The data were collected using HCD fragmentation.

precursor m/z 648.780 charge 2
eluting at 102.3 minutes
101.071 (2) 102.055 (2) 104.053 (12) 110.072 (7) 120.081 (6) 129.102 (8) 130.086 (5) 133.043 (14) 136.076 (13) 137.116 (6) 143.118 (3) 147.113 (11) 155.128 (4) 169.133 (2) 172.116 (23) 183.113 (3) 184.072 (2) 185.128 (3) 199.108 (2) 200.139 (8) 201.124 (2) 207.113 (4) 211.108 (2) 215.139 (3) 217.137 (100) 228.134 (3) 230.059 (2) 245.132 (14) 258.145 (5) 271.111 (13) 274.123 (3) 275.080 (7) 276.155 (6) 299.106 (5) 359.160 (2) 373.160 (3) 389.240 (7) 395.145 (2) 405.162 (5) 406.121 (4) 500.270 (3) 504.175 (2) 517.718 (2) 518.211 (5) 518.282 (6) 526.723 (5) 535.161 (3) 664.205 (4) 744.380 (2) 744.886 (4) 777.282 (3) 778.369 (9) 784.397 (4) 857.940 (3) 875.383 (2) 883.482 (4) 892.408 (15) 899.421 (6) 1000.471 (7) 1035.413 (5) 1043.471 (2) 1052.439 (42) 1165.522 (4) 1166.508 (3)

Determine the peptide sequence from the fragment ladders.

The precursor ion (m/z 648.780, charge 2+) has a neutral mass of 1295.545 Da.

Starting from water plus a proton (19.018), the y series reads from the C-terminus:
y1 147.113: +128.095 = K
y2 276.155: +129.042 = E
y3 389.240: +113.085 = L/I
y4 518.282: +129.042 = E
y6 778.369: +260.087 = a gap that could be E + M
y7 892.408: +114.039 = N
y8 1052.439: +160.031 = C(+57.02)
y9 1165.522: +113.083 = L/I
Gap between the last y ion and the whole peptide (MH+): 131.03 = M

From a start of one proton (1.007), the b ions read from the N-terminal end:
b2 245.132: +244.125 = a gap that could be F + P, or L/I + M
b3 405.162: +160.030 = C(+57.02)

Together the steps give MLC[+57.0215]N<260.087>ELEK, with each open stretch written as its mass. I and L are not distinguished.

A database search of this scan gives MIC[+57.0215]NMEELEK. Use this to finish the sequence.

ME weighs 260.083, for the gap of 260.087.
The whole peptide comes to 1295.556 Da, against 1295.545 measured.

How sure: 90%
Fragment annotation: 147.113 is y1, 276.155 is y2, 389.240 is y3, 518.282 is y4, 778.369 is y6, 892.408 is y7, 1052.439 is y8, 526.723 is y8++, 1165.522 is y9, 245.132 is b2, 405.162 is b3, 129.102 is y1-H2O, 130.086 is y1-NH3, 258.145 is y2-H2O, 500.270 is y4-H2O, 875.383 is y7-NH3, 1035.413 is y8-NH3, 517.718 is y8-H2O++, 518.211 is y8-NH3++, 217.137 is a2, 274.123 is internal IC[+57.0215], 275.080 is internal C[+57.0215]N, 406.121 is internal C[+57.0215]NM, 504.175 is internal NMEE, 535.161 is internal C[+57.0215]NME, 102.055 is immonium E, 104.053 is immonium M, 133.043 is immonium C(cam)